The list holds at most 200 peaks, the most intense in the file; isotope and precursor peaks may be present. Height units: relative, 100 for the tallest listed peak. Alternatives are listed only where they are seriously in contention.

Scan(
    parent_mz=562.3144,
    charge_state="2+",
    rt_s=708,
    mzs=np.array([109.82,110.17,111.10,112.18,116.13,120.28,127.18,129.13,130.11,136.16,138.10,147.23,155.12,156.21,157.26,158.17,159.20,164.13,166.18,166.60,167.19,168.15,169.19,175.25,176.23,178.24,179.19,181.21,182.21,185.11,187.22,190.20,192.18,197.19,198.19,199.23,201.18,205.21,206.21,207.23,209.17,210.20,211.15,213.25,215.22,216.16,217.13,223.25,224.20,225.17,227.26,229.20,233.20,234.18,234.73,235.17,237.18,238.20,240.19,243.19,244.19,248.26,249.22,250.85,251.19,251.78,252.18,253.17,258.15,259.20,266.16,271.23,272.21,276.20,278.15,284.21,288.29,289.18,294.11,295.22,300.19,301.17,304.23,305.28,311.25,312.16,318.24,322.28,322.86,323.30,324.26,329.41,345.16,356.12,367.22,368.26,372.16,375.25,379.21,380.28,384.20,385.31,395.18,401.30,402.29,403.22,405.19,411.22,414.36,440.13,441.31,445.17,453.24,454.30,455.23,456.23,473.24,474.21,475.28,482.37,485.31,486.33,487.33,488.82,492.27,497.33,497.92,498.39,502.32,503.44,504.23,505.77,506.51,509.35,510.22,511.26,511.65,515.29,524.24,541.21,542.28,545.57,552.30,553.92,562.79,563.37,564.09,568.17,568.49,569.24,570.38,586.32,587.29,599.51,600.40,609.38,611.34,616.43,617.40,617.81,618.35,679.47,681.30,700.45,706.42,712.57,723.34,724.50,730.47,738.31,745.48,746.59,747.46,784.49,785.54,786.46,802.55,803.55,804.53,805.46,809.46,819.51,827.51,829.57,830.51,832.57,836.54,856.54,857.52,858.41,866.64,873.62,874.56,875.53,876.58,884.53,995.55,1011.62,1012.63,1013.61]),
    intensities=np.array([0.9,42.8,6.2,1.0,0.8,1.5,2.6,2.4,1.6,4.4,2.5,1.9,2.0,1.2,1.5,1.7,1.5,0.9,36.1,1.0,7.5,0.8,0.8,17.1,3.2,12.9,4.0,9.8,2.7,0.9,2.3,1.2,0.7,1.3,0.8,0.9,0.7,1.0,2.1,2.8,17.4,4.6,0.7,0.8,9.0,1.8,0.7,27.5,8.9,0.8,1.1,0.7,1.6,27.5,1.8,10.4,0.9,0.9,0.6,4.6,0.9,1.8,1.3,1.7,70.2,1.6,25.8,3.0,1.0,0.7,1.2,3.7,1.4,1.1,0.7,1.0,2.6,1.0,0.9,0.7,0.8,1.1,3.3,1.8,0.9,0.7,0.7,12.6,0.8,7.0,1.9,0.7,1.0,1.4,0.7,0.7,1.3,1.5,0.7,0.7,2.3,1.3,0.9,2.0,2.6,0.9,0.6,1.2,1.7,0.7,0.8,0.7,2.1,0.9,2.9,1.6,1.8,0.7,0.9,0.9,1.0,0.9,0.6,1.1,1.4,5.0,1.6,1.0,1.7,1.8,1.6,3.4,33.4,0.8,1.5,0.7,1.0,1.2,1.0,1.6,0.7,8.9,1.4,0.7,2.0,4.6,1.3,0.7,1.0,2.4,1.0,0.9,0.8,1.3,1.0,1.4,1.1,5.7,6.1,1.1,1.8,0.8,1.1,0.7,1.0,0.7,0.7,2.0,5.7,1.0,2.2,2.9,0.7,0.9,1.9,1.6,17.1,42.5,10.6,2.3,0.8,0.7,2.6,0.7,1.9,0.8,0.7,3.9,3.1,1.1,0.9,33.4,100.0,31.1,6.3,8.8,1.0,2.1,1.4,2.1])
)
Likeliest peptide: LHAGENTIIR [confident]
Calculated monoisotopic mass: 1122.6146 Da
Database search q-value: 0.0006
Protein: Hexamerin 110 (Hex110, A0A7M6UMR7)
Marked peaks: y1 175.25 | y2 288.29 | y3 401.30 | y5 616.43 | y6 745.48 | y7 802.55 | y8 873.62 | b2 251.19 | b3 322.28 | y2-NH3 271.23 | y8-NH3 856.54 | b2-NH3 234.18 | b3-H2O 304.23 | a2 223.25 | imm H 110.17

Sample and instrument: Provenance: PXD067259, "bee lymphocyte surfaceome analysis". Derived from Apis mellifera. Experimental condition: material: hemocytes; extract: cell-surface tryptic shaving peptides. Proteolytic enzyme: trypsin. The instrument in this experiment was Orbitrap Exploris 240; ions were fragmented by HCD. Expect fragment mass errors of up to 0.5 m/z.